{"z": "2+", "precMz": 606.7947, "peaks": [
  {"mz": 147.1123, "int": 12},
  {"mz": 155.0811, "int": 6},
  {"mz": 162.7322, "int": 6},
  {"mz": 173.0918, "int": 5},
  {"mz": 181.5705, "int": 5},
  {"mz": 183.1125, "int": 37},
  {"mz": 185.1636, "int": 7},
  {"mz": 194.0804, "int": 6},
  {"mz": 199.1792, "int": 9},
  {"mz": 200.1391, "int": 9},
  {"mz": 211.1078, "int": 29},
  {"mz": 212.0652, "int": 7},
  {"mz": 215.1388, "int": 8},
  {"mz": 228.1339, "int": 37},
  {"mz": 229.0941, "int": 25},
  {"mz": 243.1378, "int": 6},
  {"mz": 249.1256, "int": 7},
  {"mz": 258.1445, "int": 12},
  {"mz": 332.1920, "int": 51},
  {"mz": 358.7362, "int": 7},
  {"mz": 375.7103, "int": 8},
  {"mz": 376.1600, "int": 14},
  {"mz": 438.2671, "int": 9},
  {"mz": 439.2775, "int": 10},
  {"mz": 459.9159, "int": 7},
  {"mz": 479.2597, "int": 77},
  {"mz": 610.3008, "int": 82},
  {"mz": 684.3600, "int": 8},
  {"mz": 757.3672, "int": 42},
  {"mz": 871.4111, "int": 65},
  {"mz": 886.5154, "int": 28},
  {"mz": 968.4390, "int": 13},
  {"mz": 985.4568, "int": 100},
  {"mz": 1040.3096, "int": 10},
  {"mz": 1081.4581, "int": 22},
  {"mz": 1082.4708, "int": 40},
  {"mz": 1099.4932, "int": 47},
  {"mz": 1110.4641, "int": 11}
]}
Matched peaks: y1 = 147.1123, a2 = 200.1391, b2-17 = 211.1078, b2 = 228.1339, internal-NN = 229.0941, y2-17 = 258.1445, y3 = 332.1920, internal-NNF = 376.1600, y4 = 479.2597, y5 = 610.3008, y6 = 757.3672, y7 = 871.4111, y8 = 985.4568, y9-17 = 1082.4708, y9 = 1099.4932
Putative peptide: LNNNFMFGQK
Match probability: 0.99
PTMs: none; Calculated mass: 1211.5757 Da; Bonds covered: 8 of 9; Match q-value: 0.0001; Protein match: Heterogeneous nuclear ribonucleoprotein L (HNRNPL, P14866); Protein's organism: Homo sapiens

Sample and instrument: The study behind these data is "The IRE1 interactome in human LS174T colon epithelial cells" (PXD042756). Species: Homo sapiens. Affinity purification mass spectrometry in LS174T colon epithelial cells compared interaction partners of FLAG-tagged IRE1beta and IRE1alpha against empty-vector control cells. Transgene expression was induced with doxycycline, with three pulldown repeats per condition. The sample: strain: LS174T; material: colon epithelial cell line. Proteins were cut into peptides with trypsin. The peptides were measured on Q Exactive. Note that fragments of known charge are reported as if singly charged.